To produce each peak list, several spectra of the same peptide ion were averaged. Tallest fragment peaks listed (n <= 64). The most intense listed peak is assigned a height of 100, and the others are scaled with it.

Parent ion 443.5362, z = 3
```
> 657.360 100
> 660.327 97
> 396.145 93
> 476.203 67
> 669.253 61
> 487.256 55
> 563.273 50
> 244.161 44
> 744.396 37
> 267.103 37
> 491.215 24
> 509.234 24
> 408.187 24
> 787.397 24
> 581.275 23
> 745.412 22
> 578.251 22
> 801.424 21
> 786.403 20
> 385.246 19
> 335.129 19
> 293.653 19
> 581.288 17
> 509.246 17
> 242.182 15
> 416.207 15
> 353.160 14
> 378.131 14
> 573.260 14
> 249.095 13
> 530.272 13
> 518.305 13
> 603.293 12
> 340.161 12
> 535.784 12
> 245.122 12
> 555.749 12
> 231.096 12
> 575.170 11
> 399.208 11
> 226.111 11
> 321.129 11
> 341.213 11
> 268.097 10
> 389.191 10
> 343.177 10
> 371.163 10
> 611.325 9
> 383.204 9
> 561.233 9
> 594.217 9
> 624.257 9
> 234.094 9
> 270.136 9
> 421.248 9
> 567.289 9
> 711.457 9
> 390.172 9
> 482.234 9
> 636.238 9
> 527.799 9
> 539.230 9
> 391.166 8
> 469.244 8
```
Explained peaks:
ion	m/z
y2 +PK	244.161
y4 +GD	416.207
y5 +F	563.273
y6 +P	660.327
b2 +EH	267.103
b3 +E	396.145
b4 +I	509.234
b5 +C[+57.0215]	669.253
b5^2	335.129
b2-H2O	249.095
b3-H2O	378.131
b4-H2O	491.215
int(IC[+57.0215]P)	371.163
Best match: EHEIC[+57.0215]PFGDPK - almost certain, 99%
Chemical formula: C58H85N15O19S | Explained intensity: 37% | Residues the ladder does not order: E1-H2, G8-D9, P10-K11

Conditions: Taxonomy: Zea mays. Fragmentation mode: CID.